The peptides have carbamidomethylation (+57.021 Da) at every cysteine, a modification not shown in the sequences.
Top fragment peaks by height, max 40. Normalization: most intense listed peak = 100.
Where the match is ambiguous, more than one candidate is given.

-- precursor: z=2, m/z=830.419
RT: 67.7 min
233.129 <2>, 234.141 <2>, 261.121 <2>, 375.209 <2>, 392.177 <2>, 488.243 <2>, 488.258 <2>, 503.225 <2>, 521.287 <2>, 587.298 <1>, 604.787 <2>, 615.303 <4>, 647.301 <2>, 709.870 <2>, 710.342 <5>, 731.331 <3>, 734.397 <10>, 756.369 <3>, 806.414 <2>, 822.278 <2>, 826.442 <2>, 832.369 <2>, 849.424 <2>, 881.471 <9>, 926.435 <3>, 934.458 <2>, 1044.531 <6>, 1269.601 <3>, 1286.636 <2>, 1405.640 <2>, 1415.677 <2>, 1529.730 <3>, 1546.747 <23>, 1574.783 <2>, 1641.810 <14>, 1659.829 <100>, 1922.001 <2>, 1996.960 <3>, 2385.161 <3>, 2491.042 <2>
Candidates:
- LPYNQYFGGVSSLSK (99%)
Modifications: none | Formula: C77H114N18O23 | Matched intensity: 70% | Bond coverage: 8 of 14 | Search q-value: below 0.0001 | Observed mass: 1658.823 Da | Residues the ladder does not order: P2-Y3, G8-V10, S11-L13, S14-K15
Fragment assignments: 234.141 y2; 488.243 b4; 503.225 int. PYNQ; 521.287 y5; 734.397 y8; 881.471 y9; 926.435 b7; 1044.531 y10; 1269.601 y12-NH3; 1286.636 y12; 1529.730 y14-NH3; 1546.747 y14; 1659.829 precursor

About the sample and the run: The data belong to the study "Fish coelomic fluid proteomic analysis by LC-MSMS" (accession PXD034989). The digesting enzyme was trypsin. Run on timsTOF Pro.